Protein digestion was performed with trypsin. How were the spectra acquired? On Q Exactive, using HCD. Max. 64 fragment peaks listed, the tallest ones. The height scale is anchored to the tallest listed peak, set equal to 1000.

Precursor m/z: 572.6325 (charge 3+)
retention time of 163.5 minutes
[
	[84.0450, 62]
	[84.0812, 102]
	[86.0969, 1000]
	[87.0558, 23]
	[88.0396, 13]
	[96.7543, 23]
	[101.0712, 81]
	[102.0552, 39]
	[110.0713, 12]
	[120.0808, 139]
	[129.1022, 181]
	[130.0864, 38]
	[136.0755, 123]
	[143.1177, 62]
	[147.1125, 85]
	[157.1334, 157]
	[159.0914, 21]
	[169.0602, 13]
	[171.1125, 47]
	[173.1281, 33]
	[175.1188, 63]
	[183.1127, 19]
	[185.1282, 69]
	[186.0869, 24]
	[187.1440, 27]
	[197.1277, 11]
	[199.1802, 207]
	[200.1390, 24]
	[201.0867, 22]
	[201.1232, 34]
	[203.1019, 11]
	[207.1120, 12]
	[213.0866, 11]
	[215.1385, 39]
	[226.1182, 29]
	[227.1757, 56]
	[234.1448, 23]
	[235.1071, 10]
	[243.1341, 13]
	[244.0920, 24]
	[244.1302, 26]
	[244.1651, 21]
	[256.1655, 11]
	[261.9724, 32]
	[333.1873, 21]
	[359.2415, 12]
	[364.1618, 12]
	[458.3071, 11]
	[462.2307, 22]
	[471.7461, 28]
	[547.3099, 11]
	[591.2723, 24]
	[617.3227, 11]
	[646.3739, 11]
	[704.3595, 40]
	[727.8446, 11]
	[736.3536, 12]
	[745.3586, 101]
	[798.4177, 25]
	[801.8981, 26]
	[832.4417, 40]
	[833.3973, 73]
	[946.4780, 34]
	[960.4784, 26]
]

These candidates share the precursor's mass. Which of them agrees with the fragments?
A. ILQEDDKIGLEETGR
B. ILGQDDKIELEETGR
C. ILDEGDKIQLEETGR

B

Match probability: 0.99
Peak assignments: {"Imm-L/I": 86.0969, "a2": 199.1802, "Imm-K-17": 84.0812, "y13^2": 745.3586, "Imm-Q": 101.0712, "y7": 833.3973, "y1": 175.1188, "LG-28 internal": 143.1177, "Imm-E-18": 84.0450, "b2": 227.1757, "LG internal": 171.1125, "y6": 704.3595, "IE-28 internal": 215.1385, "Imm-E": 102.0552, "y8": 946.4780, "DK internal": 244.1302, "y14^2": 801.8981, "GQ internal": 186.0869, "QD internal": 244.0920, "y5": 591.2723, "y4": 462.2307, "y3": 333.1873, "Imm-D": 88.0396, "IE internal": 243.1341, "y13-18^2": 736.3536}